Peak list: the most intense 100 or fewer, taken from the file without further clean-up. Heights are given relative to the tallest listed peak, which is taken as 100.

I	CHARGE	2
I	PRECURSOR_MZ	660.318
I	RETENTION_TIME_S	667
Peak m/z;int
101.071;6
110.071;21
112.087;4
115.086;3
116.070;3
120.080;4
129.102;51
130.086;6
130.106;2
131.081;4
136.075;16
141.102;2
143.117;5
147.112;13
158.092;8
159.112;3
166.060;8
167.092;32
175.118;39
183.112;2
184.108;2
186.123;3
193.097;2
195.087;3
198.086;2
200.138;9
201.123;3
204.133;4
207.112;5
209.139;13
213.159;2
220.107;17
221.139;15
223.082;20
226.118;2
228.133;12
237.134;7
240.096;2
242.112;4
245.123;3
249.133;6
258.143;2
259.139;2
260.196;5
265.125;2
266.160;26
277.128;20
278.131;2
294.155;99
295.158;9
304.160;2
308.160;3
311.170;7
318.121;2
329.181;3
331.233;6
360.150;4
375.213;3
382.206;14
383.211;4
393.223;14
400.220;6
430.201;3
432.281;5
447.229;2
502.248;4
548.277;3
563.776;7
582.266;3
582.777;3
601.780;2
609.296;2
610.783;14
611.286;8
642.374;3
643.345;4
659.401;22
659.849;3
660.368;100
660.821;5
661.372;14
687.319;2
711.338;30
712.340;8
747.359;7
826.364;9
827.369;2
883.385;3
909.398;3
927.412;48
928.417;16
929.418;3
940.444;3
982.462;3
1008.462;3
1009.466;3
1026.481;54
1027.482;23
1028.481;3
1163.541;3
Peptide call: VH[Carbamidomethyl]VTDYTNASR
Estimated probability: 65%
Not ruled out: [Carbamidomethyl]-VHVTDYTNASR (prob. 10%)
The fragments leave the site open.
Observed mass: 1318.621 Da
Peak annotations, assuming the first: 175.118 y1; 447.229 y4; 548.277 y5; 711.338 y6; 826.364 y7; 927.412 y8; 1026.481 y9; 610.783 y10^2+; 294.155 b2; 393.223 b3; 609.296 b5; 158.092 y1-17; 245.123 y2-17; 430.201 y4-17; 909.398 y8-18; 1008.462 y9-18; 601.780 y10-18^2+; 375.213 b3-18; 266.160 a2; 183.112 int(VT-18); 201.123 int(VT); 110.071 imm. H; 112.087 imm. R-17; 136.075 imm. Y; 295.158 b2 iso1; 611.286 y10^2+ iso1; 712.340 y6 iso1; 827.369 y7 iso1; 928.417 y8 iso1; 929.418 y8 iso2; 1009.466 y9-18 iso1; 1027.482 y9 iso1; 1028.481 y9 iso2

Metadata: Cleaved with trypsin. Fragmentation was carried out by HCD, with Q Exactive HF as the instrument.